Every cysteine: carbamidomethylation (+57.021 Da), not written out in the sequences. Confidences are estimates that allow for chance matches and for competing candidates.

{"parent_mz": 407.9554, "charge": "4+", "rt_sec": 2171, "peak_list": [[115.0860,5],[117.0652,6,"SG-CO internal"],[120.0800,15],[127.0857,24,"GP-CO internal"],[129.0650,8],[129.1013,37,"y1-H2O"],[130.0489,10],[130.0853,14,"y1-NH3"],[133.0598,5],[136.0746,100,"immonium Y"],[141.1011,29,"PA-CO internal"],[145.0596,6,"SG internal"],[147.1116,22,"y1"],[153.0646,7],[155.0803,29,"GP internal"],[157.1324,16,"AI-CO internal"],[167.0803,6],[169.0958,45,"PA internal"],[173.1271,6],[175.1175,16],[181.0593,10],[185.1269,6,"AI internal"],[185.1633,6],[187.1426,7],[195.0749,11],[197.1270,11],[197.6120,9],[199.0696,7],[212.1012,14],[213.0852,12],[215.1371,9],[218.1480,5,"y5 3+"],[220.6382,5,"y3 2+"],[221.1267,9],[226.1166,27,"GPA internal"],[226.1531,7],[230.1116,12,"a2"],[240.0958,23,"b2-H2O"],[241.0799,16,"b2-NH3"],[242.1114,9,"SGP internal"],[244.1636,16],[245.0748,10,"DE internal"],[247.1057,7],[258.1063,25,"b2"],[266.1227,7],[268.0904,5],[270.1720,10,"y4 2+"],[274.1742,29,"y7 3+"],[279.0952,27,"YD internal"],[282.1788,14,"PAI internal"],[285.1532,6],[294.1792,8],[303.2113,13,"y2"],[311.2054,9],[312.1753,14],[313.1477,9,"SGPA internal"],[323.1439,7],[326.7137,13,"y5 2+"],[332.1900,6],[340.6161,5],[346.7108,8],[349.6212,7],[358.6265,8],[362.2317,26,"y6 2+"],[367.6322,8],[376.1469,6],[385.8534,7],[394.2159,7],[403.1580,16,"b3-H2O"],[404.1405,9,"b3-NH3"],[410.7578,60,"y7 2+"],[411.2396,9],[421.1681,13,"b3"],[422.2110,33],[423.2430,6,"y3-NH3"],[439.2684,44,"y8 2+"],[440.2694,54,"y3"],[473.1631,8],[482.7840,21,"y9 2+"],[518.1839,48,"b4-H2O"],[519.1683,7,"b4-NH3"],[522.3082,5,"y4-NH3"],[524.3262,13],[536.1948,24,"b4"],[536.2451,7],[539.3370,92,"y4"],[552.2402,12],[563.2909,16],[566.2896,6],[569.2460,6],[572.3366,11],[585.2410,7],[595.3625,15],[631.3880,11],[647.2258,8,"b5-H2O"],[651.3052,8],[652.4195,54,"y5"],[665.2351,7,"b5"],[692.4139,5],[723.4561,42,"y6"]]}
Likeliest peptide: QEYDESGPAIVHRK
Chance of being right: 0.99
Competing matches: none
Modified residues: none
Calculated mass: 1627.7954 Da
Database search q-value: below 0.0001
Order not fixed by the main ion series: Q1-E2

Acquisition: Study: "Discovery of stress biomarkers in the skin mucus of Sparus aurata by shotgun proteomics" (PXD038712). Sampled organism(s): Sparus aurata. The sample was digested using trypsin. MS instrument: Q Exactive.